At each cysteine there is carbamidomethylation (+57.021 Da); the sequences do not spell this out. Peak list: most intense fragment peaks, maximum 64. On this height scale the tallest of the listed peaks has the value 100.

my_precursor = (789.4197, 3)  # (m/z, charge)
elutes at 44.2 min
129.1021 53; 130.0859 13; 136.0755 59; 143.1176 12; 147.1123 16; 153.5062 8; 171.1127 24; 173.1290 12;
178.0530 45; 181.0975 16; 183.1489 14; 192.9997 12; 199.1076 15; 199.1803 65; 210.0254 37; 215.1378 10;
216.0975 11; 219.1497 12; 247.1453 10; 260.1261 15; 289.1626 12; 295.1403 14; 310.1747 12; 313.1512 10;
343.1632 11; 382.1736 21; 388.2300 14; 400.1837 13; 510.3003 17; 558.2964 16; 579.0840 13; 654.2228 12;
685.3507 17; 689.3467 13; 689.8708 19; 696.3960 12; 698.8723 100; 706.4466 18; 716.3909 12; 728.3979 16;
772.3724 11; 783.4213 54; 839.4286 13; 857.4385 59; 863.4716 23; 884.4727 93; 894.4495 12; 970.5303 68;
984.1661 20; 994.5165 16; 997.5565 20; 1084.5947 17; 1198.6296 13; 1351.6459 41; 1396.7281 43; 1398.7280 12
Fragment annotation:
147.11  y(1)
310.17  y(2)
510.30  y(4)
696.40  y(6)
783.42  y(7)
884.47  y(8)
997.56  y(9)
1084.59  y(10)
1198.63  y(11)
1396.73  y(13)
698.87  y(13)^2
558.30  b(5)
728.40  b(7)
857.44  b(8)
970.53  b(9)
685.35  b(13)^2
129.10  y(1)-H2O
130.09  y(1)-NH3
689.87  y(13)-H2O^2
313.15  b(3)-NH3
839.43  b(8)-H2O
143.12  int LG-CO
171.11  int LG
181.10  int PT-H2O
199.11  int PT
215.14  int IT
216.10  int TN
400.18  int PTNS
136.08  imm Y
Proposed sequence: SNKDLGLEIPTNSITSSVSLYK (prob. 99%)
Modifications: none | Molecular formula: C103H172N26O37 | Theoretical neutral mass: 2365.2377 Da | Protein match: Nuclear pore complex protein DDB_G0274915 (DDB_G0274915, Q555D2) | Measured neutral mass: 2365.237 Da | Order taken from the database: S1-L5, G6-L7, P10-T11, S17-V18, S19-L20

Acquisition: The biological material was derived from Dictyostelium discoideum. Experimental condition: strain: AX3; genotype: wild type; treatment: immunoprecipitation with anti-O-Ser-fucose antibody; extract: anti-FOS immunoprecipitate. Digested with trypsin. Tandem mass spectra were obtained on Q Exactive Plus by means of HCD fragmentation.